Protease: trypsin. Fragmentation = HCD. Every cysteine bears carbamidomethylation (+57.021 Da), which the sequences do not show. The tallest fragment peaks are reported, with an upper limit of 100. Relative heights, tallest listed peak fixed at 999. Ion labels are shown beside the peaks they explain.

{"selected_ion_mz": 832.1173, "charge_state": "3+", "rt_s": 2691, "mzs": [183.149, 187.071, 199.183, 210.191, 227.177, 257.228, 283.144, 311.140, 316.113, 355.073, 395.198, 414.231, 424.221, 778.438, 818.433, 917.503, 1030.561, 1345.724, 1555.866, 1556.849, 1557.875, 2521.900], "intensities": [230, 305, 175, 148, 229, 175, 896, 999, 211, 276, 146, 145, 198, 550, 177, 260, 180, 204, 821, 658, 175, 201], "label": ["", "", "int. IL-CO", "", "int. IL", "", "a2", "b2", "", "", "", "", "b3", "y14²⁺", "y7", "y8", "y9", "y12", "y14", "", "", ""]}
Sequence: YFILSDSLPLDSLLVEDTTPKK
Confidence: 90%
Modifications: none | Chemical formula: C115H184N24O37 | Mass error: +1.9 ppm | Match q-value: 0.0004 | Observed mass: 2493.330 Da | Stretches of unproven order: Y1-F2, L4-L8, P9-L10, D11-L13, E16-K22